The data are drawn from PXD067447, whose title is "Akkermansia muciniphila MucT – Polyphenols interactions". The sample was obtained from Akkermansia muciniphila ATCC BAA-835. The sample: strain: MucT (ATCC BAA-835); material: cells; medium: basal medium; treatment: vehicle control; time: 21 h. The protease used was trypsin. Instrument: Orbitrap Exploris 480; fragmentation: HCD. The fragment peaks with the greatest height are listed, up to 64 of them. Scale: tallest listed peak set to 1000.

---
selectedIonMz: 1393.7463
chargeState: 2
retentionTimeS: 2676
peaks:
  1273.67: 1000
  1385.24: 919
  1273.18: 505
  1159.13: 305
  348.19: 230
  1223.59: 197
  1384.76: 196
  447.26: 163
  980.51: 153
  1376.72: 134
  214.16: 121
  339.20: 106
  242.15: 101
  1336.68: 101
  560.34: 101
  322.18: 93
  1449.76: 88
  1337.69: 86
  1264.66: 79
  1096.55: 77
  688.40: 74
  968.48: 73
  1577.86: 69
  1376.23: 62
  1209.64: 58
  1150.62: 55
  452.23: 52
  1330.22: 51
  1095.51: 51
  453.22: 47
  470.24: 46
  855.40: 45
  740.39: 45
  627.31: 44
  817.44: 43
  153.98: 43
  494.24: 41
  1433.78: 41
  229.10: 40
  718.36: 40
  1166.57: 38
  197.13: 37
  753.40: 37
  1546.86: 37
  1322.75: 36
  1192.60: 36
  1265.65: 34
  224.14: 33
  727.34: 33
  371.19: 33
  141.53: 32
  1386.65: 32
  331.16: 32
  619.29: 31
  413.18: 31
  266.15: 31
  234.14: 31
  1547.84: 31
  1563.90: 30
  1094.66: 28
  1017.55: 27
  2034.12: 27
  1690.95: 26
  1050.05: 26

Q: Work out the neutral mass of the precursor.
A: From (m/z − 1.00728) × 2 we get 2785.478 Da.

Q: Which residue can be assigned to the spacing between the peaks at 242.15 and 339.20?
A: Difference 97.05, in line with proline (P) (residue mass 97.05).

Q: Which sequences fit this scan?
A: QLPMPSVSGAQIKLLGADYEQLVNSK
Confidence: very high

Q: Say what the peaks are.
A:
| m/z | ion |
|---|---|
| 214.16 | a2 |
| 224.14 | b2-H2O |
| 229.10 | internal PM |
| 234.14 | y2 |
| 242.15 | b2 |
| 322.18 | b3-NH3 |
| 331.16 | y3-NH3 |
| 339.20 | b3 |
| 348.19 | y3 |
| 371.19 | internal EQL |
| 413.18 | internal PMPS |
| 447.26 | y4 |
| 452.23 | b4-H2O |
| 453.22 | b4-NH3 |
| 470.24 | b4 |
| 560.34 | y5 |
| 688.40 | y6 |
| 753.40 | b7 |
| 817.44 | y7 |
| 968.48 | b10 |
| 980.51 | y8 |
| 1017.55 | y19++ |
| 1050.05 | b20++ |
| 1096.55 | b11 |
| 1150.62 | y22-NH3++ |
| 1159.13 | y22++ |
| 1166.57 | y10 |
| 1192.60 | b12-NH3 |
| 1223.59 | y11 |
| 1264.66 | y24-NH3++ |
| 1273.18 | y24++ |
| 1273.67 | y24++ isotope |
| 1336.68 | y12 |
| 1385.24 | precursor-NH3++ |
| 1433.78 | b14-NH3 |
| 1449.76 | y13 |
| 1546.86 | b15-NH3 |
| 1563.90 | b15 |
| 1577.86 | y14 |
| 1690.95 | y15 |

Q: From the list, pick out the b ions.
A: b2, b3, b4, b7, b10, b11, b15 and b20.

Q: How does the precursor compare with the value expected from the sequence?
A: Theory gives m/z 1393.7415; the error is then +3.5 ppm.